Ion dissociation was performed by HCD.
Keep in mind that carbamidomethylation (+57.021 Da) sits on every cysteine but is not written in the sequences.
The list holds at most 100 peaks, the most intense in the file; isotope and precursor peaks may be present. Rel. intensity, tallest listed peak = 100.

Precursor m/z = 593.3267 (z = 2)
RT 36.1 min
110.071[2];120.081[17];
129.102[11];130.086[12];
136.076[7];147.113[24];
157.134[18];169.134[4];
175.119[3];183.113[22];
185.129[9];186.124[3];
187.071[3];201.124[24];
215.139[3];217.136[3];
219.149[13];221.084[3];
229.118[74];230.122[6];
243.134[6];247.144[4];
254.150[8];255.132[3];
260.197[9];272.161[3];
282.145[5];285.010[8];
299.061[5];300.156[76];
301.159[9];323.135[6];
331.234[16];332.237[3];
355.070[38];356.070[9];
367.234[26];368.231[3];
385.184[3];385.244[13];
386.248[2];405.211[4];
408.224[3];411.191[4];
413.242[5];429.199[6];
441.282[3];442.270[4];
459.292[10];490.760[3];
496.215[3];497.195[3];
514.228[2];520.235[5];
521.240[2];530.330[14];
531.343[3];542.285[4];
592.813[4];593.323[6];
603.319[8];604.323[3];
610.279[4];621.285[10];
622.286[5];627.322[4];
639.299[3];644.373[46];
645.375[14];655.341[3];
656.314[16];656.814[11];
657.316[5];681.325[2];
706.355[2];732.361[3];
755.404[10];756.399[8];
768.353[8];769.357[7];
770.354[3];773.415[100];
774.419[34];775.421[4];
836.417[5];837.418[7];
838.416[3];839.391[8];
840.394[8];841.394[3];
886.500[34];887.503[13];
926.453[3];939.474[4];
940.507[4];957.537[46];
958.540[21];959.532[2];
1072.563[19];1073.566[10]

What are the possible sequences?
LDALENAQAIK
Match probability: 99%
Alternatives: nothing close

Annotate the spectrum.
129.102 -> y1-H2O, 130.086 -> y1-NH3, 147.113 -> y1, 157.134 -> AL-CO internal, 185.129 -> AL internal, 187.071 -> DA internal, 201.124 -> a2, 215.139 -> LE-CO internal, 229.118 -> b2, 230.122 -> b2+i, 243.134 -> LE internal, 260.197 -> y2, 272.161 -> a3, 282.145 -> b3-H2O, 300.156 -> b3, 301.159 -> b3+i, 331.234 -> y3, 332.237 -> y3+i, 385.184 -> NAQA internal, 385.244 -> a4, 386.248 -> a4+i, 413.242 -> b4, 429.199 -> DALE internal, 441.282 -> y4-H2O, 442.270 -> y4-NH3, 459.292 -> y4, 530.330 -> y5, 542.285 -> b5, 593.323 -> parent^2, 639.299 -> b6-NH3, 644.373 -> y6, 645.375 -> y6+i, 755.404 -> y7-H2O, 773.415 -> y7, 774.419 -> y7+i, 775.421 -> y7+2i, 837.418 -> b8-H2O, 838.416 -> b8-H2O+i, 886.500 -> y8, 887.503 -> y8+i, 926.453 -> b9, 940.507 -> y9-NH3, 957.537 -> y9, 958.540 -> y9+i, 1072.563 -> y10, 1073.566 -> y10+i